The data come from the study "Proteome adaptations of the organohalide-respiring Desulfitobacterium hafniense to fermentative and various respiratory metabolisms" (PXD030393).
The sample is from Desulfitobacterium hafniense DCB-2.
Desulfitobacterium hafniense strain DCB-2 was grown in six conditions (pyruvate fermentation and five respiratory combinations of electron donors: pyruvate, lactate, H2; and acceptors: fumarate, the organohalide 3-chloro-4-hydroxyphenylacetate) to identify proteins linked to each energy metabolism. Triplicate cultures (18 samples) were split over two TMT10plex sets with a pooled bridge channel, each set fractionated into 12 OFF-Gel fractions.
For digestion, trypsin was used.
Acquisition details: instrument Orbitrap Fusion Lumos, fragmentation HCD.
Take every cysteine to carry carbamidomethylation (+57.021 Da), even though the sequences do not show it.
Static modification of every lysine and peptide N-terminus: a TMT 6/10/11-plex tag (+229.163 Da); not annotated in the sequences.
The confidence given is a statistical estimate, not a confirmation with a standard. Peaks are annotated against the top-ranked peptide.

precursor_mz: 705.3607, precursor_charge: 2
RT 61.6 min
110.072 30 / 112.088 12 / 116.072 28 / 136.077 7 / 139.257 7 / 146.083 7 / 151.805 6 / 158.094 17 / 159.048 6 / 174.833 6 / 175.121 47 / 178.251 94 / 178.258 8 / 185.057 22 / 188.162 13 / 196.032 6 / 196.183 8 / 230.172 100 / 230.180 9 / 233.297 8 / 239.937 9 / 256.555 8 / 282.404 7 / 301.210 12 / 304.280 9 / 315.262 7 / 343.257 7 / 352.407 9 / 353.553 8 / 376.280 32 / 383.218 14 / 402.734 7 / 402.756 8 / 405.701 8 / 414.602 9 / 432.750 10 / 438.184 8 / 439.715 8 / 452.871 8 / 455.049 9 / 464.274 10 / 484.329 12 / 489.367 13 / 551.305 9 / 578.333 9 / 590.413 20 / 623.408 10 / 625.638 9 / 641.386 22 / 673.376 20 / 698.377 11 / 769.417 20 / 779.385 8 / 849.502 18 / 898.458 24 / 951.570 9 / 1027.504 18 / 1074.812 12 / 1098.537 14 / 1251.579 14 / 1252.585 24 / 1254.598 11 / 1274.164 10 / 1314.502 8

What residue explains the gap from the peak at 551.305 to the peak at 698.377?
A difference of 147.072 is observed; it matches phenylalanine (F), residue mass 147.068.

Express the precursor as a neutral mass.
Applying (m/z − 1.00728) × 2 yields 1408.707 Da.

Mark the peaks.
175.121	y1
383.218	y3
301.210	b1
464.274	b2
551.305	b3
698.377	b4
769.417	b5
898.458	b6
1027.504	b7
1098.537	b8
158.094	y1-NH3
110.072	H immonium
112.088	R-NH3 immonium
136.077	Y immonium
230.172	tag ion

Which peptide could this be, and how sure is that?
#1 AYSFAEEAHR, almost certain, 99%

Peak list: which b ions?
b1, b2, b3, b4, b5, b6, b7 and b8.

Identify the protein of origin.
GTP diphosphokinase (Dhaf_3609, B8FQT9), residues 24 to 33.

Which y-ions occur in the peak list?
y1 and y3.